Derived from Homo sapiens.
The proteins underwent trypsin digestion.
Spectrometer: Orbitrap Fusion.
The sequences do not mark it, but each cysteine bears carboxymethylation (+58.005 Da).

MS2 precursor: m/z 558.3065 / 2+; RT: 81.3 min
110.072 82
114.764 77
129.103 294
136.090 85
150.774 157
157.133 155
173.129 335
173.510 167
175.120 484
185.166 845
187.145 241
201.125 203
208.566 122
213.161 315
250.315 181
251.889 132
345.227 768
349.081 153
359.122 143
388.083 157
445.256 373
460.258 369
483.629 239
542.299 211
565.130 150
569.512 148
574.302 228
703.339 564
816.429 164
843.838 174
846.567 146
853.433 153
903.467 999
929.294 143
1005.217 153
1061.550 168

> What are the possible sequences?
LVSLEEAQAR
Reliability: 99%

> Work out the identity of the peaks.
173.13 (internal SL-CO), 175.12 (y(1)), 185.17 (a(2)), 201.13 (internal SL), 213.16 (b(2)), 445.26 (y(4)), 574.30 (y(5)), 703.34 (y(6)), 816.43 (y(7)), 853.43 (b(8)-NH3), 903.47 (y(8))

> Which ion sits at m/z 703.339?
That's y(6) at m/z 703.339, in other words the last 6 residues (EEAQAR), charge 1+.

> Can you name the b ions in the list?
b2.

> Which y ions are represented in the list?
y1, y4, y5, y6, y7 and y8.

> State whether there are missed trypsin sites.
Missed cleavages: none.